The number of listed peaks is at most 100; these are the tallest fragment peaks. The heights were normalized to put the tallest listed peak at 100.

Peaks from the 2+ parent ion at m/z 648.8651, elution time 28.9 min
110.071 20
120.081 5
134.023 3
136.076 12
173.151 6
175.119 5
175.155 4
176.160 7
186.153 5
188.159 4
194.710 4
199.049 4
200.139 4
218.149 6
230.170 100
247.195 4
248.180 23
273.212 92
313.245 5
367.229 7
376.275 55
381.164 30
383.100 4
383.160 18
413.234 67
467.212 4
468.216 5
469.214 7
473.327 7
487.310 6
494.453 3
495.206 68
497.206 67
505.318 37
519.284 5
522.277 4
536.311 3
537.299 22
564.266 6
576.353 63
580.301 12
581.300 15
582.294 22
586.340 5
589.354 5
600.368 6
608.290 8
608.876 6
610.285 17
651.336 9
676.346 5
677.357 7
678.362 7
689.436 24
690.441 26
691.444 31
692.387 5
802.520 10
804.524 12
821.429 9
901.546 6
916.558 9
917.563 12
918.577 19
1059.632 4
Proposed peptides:
1. (+229.16)-C(+47.98)NLLAEK(+229.16) - 90%
Modifications: a TMT 6/10/11-plex tag on the N-terminus, trioxidation on C1 and a TMT 6/10/11-plex tag on K7
Elemental formula: C49[13C]8H99N11[15N]2O18S
Precursor mass error: -0.3 ppm
Backbone bonds with an ion: 6 of 6
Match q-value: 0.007
Neutral mass: 1295.716 Da
Residues whose order the peaks leave open: none
Peaks accounted for: {"230.170": "intact tag", "495.206": "b2", "576.353": "y3", "376.275": "y1", "505.318": "y2", "381.164": "b1", "689.436": "y4", "580.301": "a3", "802.520": "y5", "916.558": "y6", "608.290": "b3", "487.310": "y2-H2O", "467.212": "a2"}

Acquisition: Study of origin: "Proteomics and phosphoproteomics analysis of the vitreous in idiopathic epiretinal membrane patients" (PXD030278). Sample from Homo sapiens. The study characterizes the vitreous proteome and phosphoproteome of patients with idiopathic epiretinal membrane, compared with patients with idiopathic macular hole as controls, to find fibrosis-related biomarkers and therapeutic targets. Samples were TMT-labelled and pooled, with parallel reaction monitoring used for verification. Experimental condition: material: vitreous humor. Cleaved with trypsin. Data were collected with HCD fragmentation on Orbitrap Exploris 480.